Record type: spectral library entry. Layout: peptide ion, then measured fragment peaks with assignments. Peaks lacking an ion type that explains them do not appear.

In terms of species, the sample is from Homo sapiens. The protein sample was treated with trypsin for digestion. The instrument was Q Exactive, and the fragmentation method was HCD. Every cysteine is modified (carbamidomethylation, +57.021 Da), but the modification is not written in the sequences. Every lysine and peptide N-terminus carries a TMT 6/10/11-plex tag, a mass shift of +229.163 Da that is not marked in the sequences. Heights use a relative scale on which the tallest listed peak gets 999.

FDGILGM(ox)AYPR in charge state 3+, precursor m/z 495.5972
1. 832.48;95 (b6)
2. 775.46;54 (b5)
3. 759.42;140 (y7-CH4SO)
4. 710.33;130 (y6)
5. 662.37;523 (b4)
6. 653.31;25 (y5)
7. 646.33;552 (y6-CH4SO)
8. 634.38;498 (a4)
9. 589.31;129 (y5-CH4SO)
10. 549.29;999 (b3)
11. 521.29;65 (a3)
12. 506.27;345 (y4)
13. 492.27;477 (b2)
14. 435.24;126 (y3)
15. 418.21;61 (y3-NH3)
16. 377.24;77 (b1)
17. 349.24;55 (a1)
18. 318.15;20 (int LGM(ox))
19. 276.10;25 (int GM(ox)A)
20. 272.17;235 (y2)
21. 255.15;298 (y2-NH3)
22. 230.17;304 (tag ion)
23. 205.06;47 (int GM(ox))
24. 175.12;164 (y1)
25. 158.09;33 (y1-NH3)
26. 136.08;101 (imm. Y)
27. 120.08;67 (imm. F)
Confidence in the match: firm, 99%

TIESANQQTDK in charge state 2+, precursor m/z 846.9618
1. 1362.71;97 (y10)
2. 1317.64;234 (b10)
3. 1249.62;57 (y9)
4. 1120.57;201 (y8)
5. 1101.57;109 (b8)
6. 1073.58;42 (a8)
7. 1033.54;57 (y7)
8. 973.51;161 (b7)
9. 962.51;120 (y6)
10. 945.52;31 (a7)
11. 838.45;146 (precursor-NH3++)
12. 837.95;34 (precursor-H2O++)
13. 831.45;44 (y5-NH3)
14. 731.41;174 (b5)
15. 720.41;144 (y4)
16. 713.40;38 (b5-H2O)
17. 660.38;270 (b4)
18. 592.35;188 (y3)
19. 573.34;362 (b3)
20. 545.35;117 (a3)
21. 491.30;139 (y2)
22. 444.30;308 (b2)
23. 416.31;60 (a2)
24. 376.28;933 (y1)
25. 331.22;518 (b1)
26. 303.22;107 (a1)
27. 230.17;999 (tag ion)
Confidence in the match: firm, 99%

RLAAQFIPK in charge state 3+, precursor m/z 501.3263
1. 916.56;145 (b6)
2. 899.53;36 (b6-NH3)
3. 888.56;243 (a6)
4. 769.49;221 (b5)
5. 752.46;107 (b5-NH3)
6. 741.49;54 (a5)
7. 641.43;100 (b4)
8. 624.40;118 (b4-NH3)
9. 613.43;14 (a4)
10. 586.41;32 (y3)
11. 553.37;99 (b3-NH3)
12. 515.32;33 (b7++)
13. 482.33;39 (b2-NH3)
14. 473.33;999 (y2)
15. 458.78;179 (b6++)
16. 385.25;378 (b5++)
17. 376.28;293 (y1)
18. 321.22;34 (b4++)
19. 237.17;95 (y2++)
20. 230.17;266 (tag ion)
21. 193.64;28 (b1++)
22. 120.08;324 (imm. F)
Confidence in the match: firm, 99%